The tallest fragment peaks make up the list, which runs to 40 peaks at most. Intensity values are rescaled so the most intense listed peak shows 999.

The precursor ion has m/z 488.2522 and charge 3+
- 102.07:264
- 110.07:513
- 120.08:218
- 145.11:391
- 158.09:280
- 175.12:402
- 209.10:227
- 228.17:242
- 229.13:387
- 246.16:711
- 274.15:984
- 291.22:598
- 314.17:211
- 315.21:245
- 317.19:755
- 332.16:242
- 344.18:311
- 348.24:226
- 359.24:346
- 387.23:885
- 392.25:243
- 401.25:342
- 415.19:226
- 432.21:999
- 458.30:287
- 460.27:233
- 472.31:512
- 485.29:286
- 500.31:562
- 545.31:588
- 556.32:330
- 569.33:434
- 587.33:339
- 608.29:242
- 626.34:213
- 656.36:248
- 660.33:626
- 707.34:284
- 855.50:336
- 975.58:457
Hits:
1) (+144.10)-ELLSSEDLDAAR, 0.99
Mods: an iTRAQ 4-plex tag on the N-terminus
Formula: C58[13C]3H103N16[15N]O24
Monoisotopic mass: 1461.7433 Da
Mass error: -5.8 ppm
Matched intensity: 52%
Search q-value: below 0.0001
Protein match: DNA repair protein RecN (recN, A0A2W1KJB0)
Protein positions: 331-342
Organism: Acidithiobacillus ferrooxidans
Neutral mass: 1461.735 Da
Residues whose order the peaks leave open: S4-E6
Marked peaks: 432.21 y4 | 274.15 b1 | 387.23 b2 | 317.19 y3 | 246.16 y2 | 660.33 y6 | 545.31 y5 | 500.31 b3 | 569.33 b4-H2O | 175.12 y1 | 229.13 y2-NH3 | 359.24 a2 | 158.09 y1-NH3 | 656.36 b5-H2O | 415.19 y4-NH3

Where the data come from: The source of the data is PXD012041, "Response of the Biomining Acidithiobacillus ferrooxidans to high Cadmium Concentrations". Organism(s): Acidithiobacillus ferrooxidans ATCC 53993. Experimental condition: strain: ATCC 53993; material: cells; itraq mix: control (114), adapted to 100 mM CdSO4 (115), 60 min shock in 75 mM CdSO4 (116). The digest was prepared with trypsin. Instrument used: TripleTOF 5600.